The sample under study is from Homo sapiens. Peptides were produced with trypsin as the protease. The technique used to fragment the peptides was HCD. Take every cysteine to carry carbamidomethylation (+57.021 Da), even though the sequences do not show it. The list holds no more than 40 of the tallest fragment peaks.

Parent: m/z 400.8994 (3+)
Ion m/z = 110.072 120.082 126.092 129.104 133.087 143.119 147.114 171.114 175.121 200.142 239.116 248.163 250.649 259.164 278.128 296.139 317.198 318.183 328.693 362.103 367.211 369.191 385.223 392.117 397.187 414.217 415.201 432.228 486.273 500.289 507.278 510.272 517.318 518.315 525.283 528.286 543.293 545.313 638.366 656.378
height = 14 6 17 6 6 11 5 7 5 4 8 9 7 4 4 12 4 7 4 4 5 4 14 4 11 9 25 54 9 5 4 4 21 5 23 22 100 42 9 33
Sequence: [Acetyl]-KFNILGTHTK (prob. 99%)
Modified residues: acetylation on the N-terminus | Calculated monoisotopic mass: 1199.6663 Da | Explained intensity: 87% | Protein match: Signal transducer and activator of transcription 1-alpha/beta (STAT1, P42224) | Protein positions: 379-388 | Species: Homo sapiens | Neutral mass: 1199.676 Da | Order taken from the database: none
Fragment matches: 543.293 = y5 | 432.228 = b3 | 545.313 = b4 | 656.378 = y6 | 415.201 = b3-NH3 | 525.283 = y5-H2O | 528.286 = b4-NH3 | 517.318 = a4 | 385.223 = y3 | 110.072 = imm H | 296.139 = internal GTH | 143.119 = a1 | 397.187 = internal GTHT | 414.217 = b3-H2O | 486.273 = y4 | 248.163 = y2 | 638.366 = y6-H2O | 239.116 = internal TH | 171.114 = b1 | 318.183 = b2 | 129.104 = y1-H2O | 120.082 = imm F | 367.211 = y3-H2O | 147.114 = y1 | 278.128 = internal GTH-H2O | 328.693 = y6²⁺ | 507.278 = y9-NH3²⁺